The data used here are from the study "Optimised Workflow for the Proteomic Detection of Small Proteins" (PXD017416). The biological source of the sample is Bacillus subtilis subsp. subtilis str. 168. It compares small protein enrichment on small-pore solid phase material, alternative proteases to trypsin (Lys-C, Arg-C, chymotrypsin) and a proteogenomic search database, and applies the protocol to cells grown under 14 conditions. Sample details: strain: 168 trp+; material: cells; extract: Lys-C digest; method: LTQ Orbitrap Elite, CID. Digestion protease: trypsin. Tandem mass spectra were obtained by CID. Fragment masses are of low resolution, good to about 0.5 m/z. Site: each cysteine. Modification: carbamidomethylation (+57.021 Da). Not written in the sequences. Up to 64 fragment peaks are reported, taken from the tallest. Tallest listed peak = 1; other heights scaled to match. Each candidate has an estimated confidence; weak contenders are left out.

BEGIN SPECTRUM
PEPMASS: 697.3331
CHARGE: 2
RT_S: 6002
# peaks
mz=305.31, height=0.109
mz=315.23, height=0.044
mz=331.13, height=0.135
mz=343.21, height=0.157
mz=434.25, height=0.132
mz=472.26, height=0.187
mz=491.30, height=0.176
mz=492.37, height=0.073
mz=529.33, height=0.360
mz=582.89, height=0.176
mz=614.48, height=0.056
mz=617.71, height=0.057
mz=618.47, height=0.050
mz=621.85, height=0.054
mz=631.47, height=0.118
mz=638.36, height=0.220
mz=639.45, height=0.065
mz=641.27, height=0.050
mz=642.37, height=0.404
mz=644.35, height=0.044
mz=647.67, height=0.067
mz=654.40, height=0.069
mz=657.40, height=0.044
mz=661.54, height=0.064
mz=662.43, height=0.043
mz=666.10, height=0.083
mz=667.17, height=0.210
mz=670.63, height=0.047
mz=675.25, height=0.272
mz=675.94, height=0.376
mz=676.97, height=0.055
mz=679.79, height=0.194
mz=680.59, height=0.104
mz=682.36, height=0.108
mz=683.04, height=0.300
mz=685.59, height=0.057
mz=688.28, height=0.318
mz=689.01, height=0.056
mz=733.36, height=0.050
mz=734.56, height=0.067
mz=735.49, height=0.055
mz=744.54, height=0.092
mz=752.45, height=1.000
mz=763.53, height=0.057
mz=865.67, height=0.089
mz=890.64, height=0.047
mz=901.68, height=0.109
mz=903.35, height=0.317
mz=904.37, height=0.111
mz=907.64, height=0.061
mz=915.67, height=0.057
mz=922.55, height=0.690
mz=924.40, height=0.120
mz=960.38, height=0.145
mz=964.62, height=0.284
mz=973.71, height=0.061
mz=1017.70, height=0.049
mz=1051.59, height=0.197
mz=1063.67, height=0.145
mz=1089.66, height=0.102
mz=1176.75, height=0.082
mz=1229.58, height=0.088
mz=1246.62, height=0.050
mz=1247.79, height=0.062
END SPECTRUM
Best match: (carb)-GELEGINFGESAK (very likely, 90%)
PTMs: carbamylation on the N-terminus; Calculated mass: 1392.6521 Da; Precursor error: -0.3 ppm; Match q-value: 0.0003; Protein: 2,3,4,5-tetrahydropyridine-2,6-dicarboxylate N-acetyltransferase (dapH, O34981); Position in protein: 28-40; Species: Bacillus subtilis; Neutral mass: 1392.652 Da
Assigned peaks: 305.31 (y3); 315.23 (a3); 343.21 (b3); 434.25 (y4); 472.26 (b4); 491.30 (y5); 492.37 (y5 13C); 529.33 (b5); 582.89 (y11(2+)); 638.36 (y6); 639.45 (y6 13C); 642.37 (b6); 688.28 (precursor-H2O(2+)); 752.45 (y7); 903.35 (b8); 904.37 (b8 13C); 922.55 (y9); 960.38 (b9); 1051.59 (y10); 1089.66 (b10); 1229.58 (b12-H2O)